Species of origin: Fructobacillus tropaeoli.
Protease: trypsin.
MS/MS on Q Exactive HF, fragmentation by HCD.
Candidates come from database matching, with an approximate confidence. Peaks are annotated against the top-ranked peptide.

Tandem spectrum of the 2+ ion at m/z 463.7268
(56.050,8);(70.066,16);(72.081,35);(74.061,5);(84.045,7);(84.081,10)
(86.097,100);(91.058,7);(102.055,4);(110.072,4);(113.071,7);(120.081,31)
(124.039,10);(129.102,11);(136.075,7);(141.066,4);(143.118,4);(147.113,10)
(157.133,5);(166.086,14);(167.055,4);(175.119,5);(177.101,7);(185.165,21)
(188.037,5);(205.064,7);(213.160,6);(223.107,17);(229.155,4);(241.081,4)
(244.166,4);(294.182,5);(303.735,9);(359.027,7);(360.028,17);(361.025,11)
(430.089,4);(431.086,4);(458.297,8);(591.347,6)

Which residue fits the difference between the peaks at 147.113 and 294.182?
Difference 147.069, in line with phenylalanine (F) (residue mass 147.068).

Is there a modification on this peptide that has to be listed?
Yes: oxidation on M2.

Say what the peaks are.
Imm-P at 70.066 | Imm-K-NH3 at 84.081 | Imm-L/I at 86.097 | Imm-F at 120.081 | y(1)-H2O at 129.102 | b(2)-CH4SO at 141.066 | y(1) at 147.113 | b(2) at 205.064 | y(2) at 294.182 | y(5) at 591.347

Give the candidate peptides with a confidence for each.
1) GM[+15.9949]MPSIFK (90%)

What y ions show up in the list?
y1, y2 and y5.

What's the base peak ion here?
The ion observed at m/z 86.097 is Imm-L/I. It represents the immonium ion of leucine or isoleucine.